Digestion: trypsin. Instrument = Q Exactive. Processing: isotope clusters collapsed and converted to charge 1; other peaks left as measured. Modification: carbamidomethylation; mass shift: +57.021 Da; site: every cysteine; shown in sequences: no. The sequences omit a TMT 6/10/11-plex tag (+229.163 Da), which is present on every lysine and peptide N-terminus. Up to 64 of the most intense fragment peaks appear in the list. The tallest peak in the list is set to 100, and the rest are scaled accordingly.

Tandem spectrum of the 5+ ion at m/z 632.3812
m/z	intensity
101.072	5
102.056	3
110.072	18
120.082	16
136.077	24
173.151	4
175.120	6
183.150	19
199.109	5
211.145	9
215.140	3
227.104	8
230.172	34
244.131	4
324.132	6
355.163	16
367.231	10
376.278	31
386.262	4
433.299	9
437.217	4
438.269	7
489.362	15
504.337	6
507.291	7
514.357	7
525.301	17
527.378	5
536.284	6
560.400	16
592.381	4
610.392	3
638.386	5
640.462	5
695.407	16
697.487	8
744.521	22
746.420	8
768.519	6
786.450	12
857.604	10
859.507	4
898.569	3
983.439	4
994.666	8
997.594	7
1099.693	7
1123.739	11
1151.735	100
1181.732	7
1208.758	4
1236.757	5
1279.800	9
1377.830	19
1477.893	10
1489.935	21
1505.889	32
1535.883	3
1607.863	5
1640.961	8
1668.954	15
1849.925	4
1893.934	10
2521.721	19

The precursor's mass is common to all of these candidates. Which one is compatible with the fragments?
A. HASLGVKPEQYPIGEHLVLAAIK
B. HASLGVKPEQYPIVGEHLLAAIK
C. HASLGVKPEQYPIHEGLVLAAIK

Answer: B (HASLGVKPEQYPIVGEHLLAAIK).

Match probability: 99%
Assigned peaks: 101.072 imm(Q) | 102.056 imm(E) | 110.072 imm(H) | 136.077 imm(Y) | 183.150 PI-CO internal | 199.109 PE-CO internal | 211.145 PI internal | 227.104 PE internal | 230.172 tag ion | 324.132 GEH internal | 355.163 PEQ internal | 367.231 b1 | 376.278 y1 | 437.217 GEHL internal | 438.269 b2 | 489.362 y2 | 507.291 b3-H2O | 514.357 GVK internal | 525.301 b3 | 560.400 y3 | 610.392 a4 | 638.386 b4 | 695.407 b5 | 744.521 y5 | 857.604 y6 | 994.666 y7 | 1123.739 a7 | 1151.735 b7 | 1279.800 y10 | 1377.830 b9 | 1477.893 a10 | 1489.935 y12 | 1505.889 b10 | 1640.961 a11 | 1668.954 b11